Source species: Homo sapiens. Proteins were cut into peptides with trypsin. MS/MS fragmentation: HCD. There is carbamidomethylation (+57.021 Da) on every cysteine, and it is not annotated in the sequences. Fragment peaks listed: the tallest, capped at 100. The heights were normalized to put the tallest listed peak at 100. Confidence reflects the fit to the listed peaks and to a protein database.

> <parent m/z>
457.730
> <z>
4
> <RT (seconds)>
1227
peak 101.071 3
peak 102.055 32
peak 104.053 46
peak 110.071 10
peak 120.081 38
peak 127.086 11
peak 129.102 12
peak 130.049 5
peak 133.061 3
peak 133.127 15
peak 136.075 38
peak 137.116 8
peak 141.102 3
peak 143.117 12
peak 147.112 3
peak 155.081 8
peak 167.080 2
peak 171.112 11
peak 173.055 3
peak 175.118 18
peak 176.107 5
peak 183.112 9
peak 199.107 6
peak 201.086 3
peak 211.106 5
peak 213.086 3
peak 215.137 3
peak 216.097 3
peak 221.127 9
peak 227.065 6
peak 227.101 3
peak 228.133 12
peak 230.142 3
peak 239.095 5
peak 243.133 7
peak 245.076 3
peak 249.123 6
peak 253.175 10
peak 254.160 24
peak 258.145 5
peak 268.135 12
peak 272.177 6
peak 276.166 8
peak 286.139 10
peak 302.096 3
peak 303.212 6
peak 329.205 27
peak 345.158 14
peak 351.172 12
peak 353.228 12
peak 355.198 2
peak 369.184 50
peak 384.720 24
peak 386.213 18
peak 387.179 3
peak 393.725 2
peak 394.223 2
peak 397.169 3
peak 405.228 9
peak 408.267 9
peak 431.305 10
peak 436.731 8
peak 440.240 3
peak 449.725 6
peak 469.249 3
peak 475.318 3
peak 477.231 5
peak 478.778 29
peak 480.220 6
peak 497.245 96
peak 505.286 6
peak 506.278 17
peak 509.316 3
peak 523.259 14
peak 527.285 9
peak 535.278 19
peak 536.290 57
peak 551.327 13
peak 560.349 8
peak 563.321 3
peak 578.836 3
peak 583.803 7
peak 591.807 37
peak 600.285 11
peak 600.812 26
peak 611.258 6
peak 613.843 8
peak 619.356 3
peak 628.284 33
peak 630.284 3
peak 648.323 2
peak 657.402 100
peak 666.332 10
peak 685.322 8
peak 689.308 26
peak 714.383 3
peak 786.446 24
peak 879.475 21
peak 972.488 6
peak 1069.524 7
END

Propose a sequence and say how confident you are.
1. RPDQMEDGLEPEKKR [firm]

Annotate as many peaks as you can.
Imm-Q (101.07) | Imm-E (102.06) | Imm-M (104.05) | int. GL-CO (143.12) | int. GL (171.11) | int. DG (173.06) | y1 (175.12) | int. EP-CO (199.11) | int. PD (213.09) | int. LE-CO (215.14) | int. ED-H2O (227.07) | int. EP (227.10) | int. LE (243.13) | int. ED (245.08) | b4 2+ (249.12) | b2 (254.16) | int. EK (258.15) | int. DGL (286.14) | int. EDG (302.10) | y2 (303.21) | y5 2+ (329.21) | b3-H2O (351.17) | int. PEK (355.20) | b3 (369.18) | y6-H2O 2+ (384.72) | y6 2+ (393.73) | y6 2+ isotope (394.22) | y3 (431.31) | a4 (469.25) | y8 2+ (478.78) | b4-NH3 (480.22) | b4 (497.25) | y9-H2O 2+ (527.29) | y9 2+ (536.29) | y4 (560.35) | y10-H2O 2+ (591.81) | a5 (600.29) | y10 2+ (600.81) | b5-NH3 (611.26) | b5 (628.28) | y5 (657.40) | y11 2+ (666.33) | y6 (786.45)